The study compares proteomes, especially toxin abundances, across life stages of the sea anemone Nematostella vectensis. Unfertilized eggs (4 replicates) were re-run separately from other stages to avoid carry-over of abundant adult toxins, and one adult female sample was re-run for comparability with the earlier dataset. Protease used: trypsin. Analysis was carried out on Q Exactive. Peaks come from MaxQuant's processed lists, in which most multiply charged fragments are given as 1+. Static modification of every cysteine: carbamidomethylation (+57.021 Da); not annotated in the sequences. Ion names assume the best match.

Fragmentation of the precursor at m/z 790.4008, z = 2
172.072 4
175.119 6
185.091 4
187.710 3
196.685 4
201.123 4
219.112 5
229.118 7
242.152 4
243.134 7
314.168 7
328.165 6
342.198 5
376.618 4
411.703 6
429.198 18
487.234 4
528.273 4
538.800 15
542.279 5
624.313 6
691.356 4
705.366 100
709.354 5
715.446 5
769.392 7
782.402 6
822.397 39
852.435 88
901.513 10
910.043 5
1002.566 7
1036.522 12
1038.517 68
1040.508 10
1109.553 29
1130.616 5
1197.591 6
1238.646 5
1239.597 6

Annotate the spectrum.
mz,ion
175.12,y1
705.37,y7
852.44,y8
1038.52,y9
1109.55,y10
229.12,b2
342.20,b3
542.28,b5
201.12,a2
219.11,AF internal
243.13,LE internal
314.17,LEA internal
429.20,DLEA internal

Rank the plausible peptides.
LDLEAWFPASGAFR, very strong